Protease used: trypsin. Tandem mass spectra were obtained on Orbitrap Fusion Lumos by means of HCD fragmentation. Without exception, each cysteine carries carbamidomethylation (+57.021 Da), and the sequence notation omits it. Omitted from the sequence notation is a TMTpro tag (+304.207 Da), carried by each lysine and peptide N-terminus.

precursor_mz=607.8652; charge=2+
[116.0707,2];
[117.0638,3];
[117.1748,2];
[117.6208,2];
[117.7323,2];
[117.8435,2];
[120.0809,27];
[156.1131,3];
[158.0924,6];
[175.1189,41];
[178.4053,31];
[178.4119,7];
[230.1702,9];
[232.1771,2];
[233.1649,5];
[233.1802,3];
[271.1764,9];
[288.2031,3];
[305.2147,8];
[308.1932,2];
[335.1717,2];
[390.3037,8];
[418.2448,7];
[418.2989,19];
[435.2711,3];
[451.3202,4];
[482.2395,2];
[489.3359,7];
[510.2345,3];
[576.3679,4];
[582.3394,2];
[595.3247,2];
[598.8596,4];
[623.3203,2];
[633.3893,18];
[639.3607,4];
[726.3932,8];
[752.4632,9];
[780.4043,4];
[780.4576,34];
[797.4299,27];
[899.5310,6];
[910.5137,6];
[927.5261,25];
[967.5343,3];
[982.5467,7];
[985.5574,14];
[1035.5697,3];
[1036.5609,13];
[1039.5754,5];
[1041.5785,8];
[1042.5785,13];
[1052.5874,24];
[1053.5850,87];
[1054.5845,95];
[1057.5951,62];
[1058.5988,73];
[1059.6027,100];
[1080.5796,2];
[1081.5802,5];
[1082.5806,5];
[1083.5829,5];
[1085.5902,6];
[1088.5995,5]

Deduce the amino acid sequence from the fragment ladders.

From precursor m/z 607.8652 and charge 2+, the neutral mass comes to 1213.716 Da.

y series (read from the C-terminus; start 19.018, water plus a proton):
y1 175.1189: +156.1011 = R
y2 288.2031: +113.0842 = L/I
y3 435.2711: +147.0680 = F
y4 582.3394: +147.0683 = F
y5 639.3607: +57.0213 = G
y6 726.3932: +87.0325 = S
y7 797.4299: +71.0367 = A
The last y ion falls 417.29 short of MH+, which corresponds to L/I with the terminal +304.21

b ladder as read from the N-terminus, with a proton (1.007) as the base:
b1 418.2989: +417.2916 = L/I with the terminal +304.21
b2 489.3359: +71.0370 = A
b3 576.3679: +87.0320 = S
b4 633.3893: +57.0214 = G
b5 780.4576: +147.0683 = F
b6 927.5261: +147.0685 = F
From the final b ion to the full peptide (MH+, water subtracted): 269.19 = possibly L/I + R

The matching peptide is IASGFFLR; 1213.714 Da is its calculated mass. The ladders do not distinguish L from I.

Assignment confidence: 99%
Peak annotations: 175.1189: y1 | 780.4576: b5 | 797.4299: y7 | 120.0809: Imm-F | 927.5261: b6 | 418.2989: b1 | 633.3893: b4 | 271.1764: y2-NH3 | 752.4632: a5 | 390.3037: a1 | 305.2147: cleaved tag | 726.3932: y6 | 489.3359: b2 | 418.2448: y3-NH3 | 158.0924: y1-NH3 | 899.5310: a6 | 598.8596: precursor-H2O++ | 639.3607: y5 | 576.3679: b3 | 780.4043: y7-NH3 | 288.2031: y2 | 435.2711: y3 | 582.3394: y4